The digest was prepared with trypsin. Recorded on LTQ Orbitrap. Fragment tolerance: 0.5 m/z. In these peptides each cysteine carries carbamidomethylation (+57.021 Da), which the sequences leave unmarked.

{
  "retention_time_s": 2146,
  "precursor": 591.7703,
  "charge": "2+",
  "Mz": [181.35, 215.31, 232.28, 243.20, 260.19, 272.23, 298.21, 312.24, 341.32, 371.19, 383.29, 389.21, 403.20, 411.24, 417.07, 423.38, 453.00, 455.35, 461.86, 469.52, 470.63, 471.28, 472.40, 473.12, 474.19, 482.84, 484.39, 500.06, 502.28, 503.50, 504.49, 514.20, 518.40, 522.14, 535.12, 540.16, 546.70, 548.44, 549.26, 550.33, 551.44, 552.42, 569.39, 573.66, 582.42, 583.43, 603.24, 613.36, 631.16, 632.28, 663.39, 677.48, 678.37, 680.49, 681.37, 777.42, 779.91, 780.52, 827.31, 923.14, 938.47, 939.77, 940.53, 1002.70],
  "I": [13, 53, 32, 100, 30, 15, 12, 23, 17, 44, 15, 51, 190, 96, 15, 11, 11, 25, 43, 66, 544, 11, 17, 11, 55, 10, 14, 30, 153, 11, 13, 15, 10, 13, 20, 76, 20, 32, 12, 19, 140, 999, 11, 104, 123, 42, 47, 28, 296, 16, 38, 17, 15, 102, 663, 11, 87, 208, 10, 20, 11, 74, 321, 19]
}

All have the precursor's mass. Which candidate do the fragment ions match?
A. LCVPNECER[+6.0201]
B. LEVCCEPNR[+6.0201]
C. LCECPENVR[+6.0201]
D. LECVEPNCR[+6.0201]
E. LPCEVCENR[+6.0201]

Candidate D. Totals of matched b and y ions: 5 for A, 9 for B, 6 for C, 14 for D and 5 for E.

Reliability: firm
Assigned peaks: a2 = 215.31, b2 = 243.20, b3 = 403.20, y3 = 455.35, y7-H2O^2 = 461.86, y7^2 = 470.63, a4 = 474.19, b4 = 502.28, y4 = 552.42, a5 = 603.24, b5-H2O = 613.36, b5 = 631.16, b5 13C = 632.28, y5-H2O = 663.39, y5 = 681.37, y6 = 780.52, y7 = 940.53